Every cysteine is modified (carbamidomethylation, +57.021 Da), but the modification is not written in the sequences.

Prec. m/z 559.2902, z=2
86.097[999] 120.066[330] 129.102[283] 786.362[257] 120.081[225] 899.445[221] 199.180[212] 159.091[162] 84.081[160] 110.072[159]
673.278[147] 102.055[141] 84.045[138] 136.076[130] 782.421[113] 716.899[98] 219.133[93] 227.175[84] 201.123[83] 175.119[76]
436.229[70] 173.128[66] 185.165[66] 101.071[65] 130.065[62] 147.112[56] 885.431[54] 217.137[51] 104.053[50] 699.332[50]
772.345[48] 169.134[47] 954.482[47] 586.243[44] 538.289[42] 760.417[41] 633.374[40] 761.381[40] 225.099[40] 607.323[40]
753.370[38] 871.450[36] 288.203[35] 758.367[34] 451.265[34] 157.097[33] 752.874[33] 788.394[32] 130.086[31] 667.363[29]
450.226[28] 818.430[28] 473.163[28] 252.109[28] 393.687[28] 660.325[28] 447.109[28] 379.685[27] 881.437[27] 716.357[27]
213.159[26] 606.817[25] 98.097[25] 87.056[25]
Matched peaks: y1 at 120.07, b6 at 667.36, b8 at 885.43, y1-H2O at 102.06, Imm-L/I at 86.10, Imm-M at 104.05, Imm-H at 110.07, Imm-F at 120.08
ID: TAHFLPM(+15.99)AIT
Estimated confidence: highly likely, 85%
Not ruled out: none close
Formula: C51H80N12O14S
Monoisotopic mass: 1116.5638 Da
Bond coverage: 3 of 9
Protein's organism: Homo sapiens
Stretches of unproven order: T1-P6, M7-A8

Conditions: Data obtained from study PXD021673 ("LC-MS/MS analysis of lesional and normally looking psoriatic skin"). Sample species: Homo sapiens. Sample details: material: healthy skin; clinical group: healthy volunteer. Peptides were produced with trypsin as the protease. Instrument: Q Exactive (fragmentation by HCD).